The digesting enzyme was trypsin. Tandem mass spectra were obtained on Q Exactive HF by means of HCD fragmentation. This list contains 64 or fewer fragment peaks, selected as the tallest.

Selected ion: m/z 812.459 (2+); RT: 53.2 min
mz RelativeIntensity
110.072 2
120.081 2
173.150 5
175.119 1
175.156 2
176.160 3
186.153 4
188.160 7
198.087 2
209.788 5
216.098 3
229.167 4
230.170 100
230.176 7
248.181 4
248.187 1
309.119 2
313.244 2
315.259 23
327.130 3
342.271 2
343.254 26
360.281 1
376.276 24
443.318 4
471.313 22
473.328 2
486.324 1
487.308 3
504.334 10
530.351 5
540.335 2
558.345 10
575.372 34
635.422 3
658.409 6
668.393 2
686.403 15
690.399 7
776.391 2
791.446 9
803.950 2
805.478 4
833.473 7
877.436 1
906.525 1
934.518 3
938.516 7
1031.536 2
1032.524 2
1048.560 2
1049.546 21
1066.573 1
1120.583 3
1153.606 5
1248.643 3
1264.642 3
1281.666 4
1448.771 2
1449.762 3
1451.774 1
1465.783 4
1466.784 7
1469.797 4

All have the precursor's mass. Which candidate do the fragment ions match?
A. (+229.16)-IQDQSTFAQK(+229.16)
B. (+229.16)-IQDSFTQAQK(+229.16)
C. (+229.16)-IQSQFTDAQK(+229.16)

C, peptide (+229.16)-IQSQFTDAQK(+229.16). b and y ions with a match: 10 for A, 10 for B and 18 for C.

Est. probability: 99%
Fragment matches:
  120.081 imm(F)
  198.087 int(QS-H2O)
  216.098 int(QS)
  230.170 intact tag
  315.259 a1
  343.254 b1
  376.276 y1
  443.318 a2
  471.313 b2
  486.324 y2-H2O
  487.308 y2-NH3
  504.334 y2
  530.351 a3
  540.335 b3-H2O
  558.345 b3
  575.372 y3
  658.409 a4
  668.393 b4-H2O
  686.403 b4
  690.399 y4
  791.446 y5
  803.950 p-NH3^2
  805.478 a5
  833.473 b5
  906.525 a6
  934.518 b6
  938.516 y6
  1031.536 b7-H2O
  1032.524 b7-NH3
  1048.560 y7-H2O
  1049.546 b7
  1066.573 y7
  1120.583 b8
  1153.606 y8
  1248.643 b9
  1264.642 y9-NH3
  1281.666 y9